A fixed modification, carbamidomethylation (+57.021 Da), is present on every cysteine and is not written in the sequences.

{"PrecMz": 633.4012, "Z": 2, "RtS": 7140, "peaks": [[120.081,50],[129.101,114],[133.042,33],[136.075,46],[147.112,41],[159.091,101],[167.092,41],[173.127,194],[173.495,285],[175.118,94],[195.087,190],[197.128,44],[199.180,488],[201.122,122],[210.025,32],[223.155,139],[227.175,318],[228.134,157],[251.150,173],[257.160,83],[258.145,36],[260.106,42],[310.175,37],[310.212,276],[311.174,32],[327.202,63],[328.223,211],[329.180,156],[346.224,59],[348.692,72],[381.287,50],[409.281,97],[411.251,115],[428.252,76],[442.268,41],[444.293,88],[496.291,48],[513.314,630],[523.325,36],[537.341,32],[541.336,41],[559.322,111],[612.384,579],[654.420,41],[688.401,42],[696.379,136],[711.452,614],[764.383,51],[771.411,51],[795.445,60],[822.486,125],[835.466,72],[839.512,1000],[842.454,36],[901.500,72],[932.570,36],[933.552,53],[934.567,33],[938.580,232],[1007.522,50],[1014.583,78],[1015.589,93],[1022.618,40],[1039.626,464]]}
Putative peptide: LITVQVVPVAAR 0.99
Modified residues: none
Elemental formula: C58H104N16O15
Monoisotopic mass: 1264.7867 Da
Precursor mass error: +0.9 ppm
Bonds covered: 7 of 11
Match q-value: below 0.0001
Organism: Mus musculus
Measured neutral mass: 1264.788 Da
Ions assigned:
ion	m/z
y8	839.51
y5	513.31
y7	711.45
y6	612.38
a2	199.18
y10	1039.63
b2	227.18
b3-H2O	310.21
y9	938.58
b3	328.22
internal TV-CO	173.13
internal VQ	228.13
internal TVQ	329.18
y8-NH3	822.49
internal TV	201.12
b4-H2O	409.28
y1	175.12
internal TVQV	428.25
internal VQV	327.20
y5-NH3	496.29
internal VP	197.13
b6	654.42
internal ITVQ	442.27
internal TVQ-H2O	311.17
b5-H2O	537.34
Apparently also in the isolation window: GHTAISYCHETMTGWVHDVLGR (4+), giving b2 195.09, y4 444.29, y5 559.32, y6 696.38, y7 795.45

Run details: The sample is from Mus musculus. The study asks why tumor-associated macrophages cross-present antigens poorly, linking this to hyperactive lysosomal cysteine protease activity, and tests a lysosome-targeted DNA nanodevice (E64-DNA) that inhibits these proteases in mouse tumor models. Proteomics compared whole-cell lysates of M1 and M2 bone marrow-derived macrophages and sorted M1-like and M2-like tumor-associated macrophages. The peptides come from proteins digested with trypsin. The instrument in this experiment was Orbitrap Fusion Lumos; ions were fragmented by HCD.